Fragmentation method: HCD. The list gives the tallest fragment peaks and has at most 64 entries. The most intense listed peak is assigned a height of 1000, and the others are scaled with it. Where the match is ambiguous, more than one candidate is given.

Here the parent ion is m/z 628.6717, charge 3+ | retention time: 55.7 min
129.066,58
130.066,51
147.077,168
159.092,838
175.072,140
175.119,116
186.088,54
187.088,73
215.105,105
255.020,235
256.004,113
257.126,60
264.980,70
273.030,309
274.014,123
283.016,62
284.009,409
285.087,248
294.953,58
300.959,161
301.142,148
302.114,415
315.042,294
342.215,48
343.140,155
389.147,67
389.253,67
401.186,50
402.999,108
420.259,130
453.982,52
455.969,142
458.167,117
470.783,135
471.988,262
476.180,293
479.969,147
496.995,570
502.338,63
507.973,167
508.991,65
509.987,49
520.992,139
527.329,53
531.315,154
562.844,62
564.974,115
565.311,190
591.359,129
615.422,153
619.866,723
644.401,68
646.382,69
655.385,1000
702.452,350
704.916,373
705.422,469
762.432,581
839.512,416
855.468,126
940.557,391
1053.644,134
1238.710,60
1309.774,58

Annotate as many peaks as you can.
y1 +R (175.119); y3 +LT (389.253); y4 +L (502.338); y5 +L (615.422); y6 +S (702.452); y7 +H (839.512); y7^2 (420.259); y8 +T (940.557); y8^2 (470.783); y9 +L (1053.644); y9^2 (527.329); y10^2 +A (562.844); y11^2 +G (591.359); y12^2 +G (619.866); y13 +A (1309.774); y13^2 (655.385); y14^2 +V (704.916); y15^2 +D (762.432); y16^2 +W (855.468); b2 +SS (175.072); b4 +WD (476.180); y13-H2O^2 (646.382); b3-H2O (343.140); b4-H2O (458.167); a2 (147.077); int. AG (129.066); int. AGG (186.088); int. DV (215.105); int. AGGA (257.126); int. WD (302.114); int. SWD (389.147); Imm-W (159.092); y14^2 isotope (705.422)

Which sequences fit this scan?
SSWDVAGGALTHSLLLTR [very strong]

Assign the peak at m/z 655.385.
m/z 655.385 corresponds to y13^2, i.e. the last 13 residues (AGGALTHSLLLTR), charge 2+.

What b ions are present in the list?
b2 and b4.

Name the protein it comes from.
ATPase PAAT (PAAT, Q9H8K7), residues 18 to 35.